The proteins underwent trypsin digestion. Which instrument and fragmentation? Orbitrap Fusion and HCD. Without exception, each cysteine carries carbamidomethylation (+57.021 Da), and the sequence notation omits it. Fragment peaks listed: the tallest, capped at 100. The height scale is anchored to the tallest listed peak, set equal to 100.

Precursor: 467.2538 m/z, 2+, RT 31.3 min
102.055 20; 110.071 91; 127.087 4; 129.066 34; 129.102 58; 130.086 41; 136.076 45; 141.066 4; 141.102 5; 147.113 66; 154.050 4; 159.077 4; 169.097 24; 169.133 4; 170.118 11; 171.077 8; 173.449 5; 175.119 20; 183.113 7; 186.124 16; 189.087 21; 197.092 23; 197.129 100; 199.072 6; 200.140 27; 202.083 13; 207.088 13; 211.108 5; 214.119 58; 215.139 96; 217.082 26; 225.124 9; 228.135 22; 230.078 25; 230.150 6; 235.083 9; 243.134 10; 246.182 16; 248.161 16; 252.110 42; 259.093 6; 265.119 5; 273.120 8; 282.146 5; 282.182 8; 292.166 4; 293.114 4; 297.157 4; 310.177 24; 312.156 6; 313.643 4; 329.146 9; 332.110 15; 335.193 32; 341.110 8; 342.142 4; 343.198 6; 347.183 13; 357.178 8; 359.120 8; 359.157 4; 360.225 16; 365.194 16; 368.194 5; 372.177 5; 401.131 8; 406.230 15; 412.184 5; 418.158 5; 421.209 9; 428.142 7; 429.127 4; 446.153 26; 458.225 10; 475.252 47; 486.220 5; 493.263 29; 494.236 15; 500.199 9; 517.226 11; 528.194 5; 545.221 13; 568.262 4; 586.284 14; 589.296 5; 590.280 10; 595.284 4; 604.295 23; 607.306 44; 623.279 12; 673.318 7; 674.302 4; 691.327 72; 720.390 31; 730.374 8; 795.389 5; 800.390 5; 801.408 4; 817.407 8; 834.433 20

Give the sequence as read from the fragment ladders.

The 2+ precursor ion, m/z 467.2538, has neutral mass 932.493 Da.

y ladder from the C-terminus, baseline water + proton = 19.018:
y1 147.113: +128.095 = K
y2 248.161: +101.048 = T
y3 335.193: +87.032 = S
y4 406.230: +71.037 = A
y5 493.263: +87.033 = S
y6 607.306: +114.043 = N
y7 720.390: +113.084 = L/I
y8 834.433: +114.043 = N
Difference between MH+ and the last y ion: 99.07 = V

Spectrum assigned to VNINSASTK (calc. 932.493 Da). Telling L from I takes more than these masses.

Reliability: 99%
Fragment annotation: 147.113 (y1), 248.161 (y2), 335.193 (y3), 406.230 (y4), 493.263 (y5), 607.306 (y6), 720.390 (y7), 834.433 (y8), 214.119 (b2), 129.102 (y1-H2O), 130.086 (y1-NH3), 230.150 (y2-H2O), 475.252 (y5-H2O), 589.296 (y6-H2O), 590.280 (y6-NH3), 817.407 (y8-NH3), 197.092 (b2-NH3), 310.177 (b3-NH3), 186.124 (a2), 273.120 (internal NSA)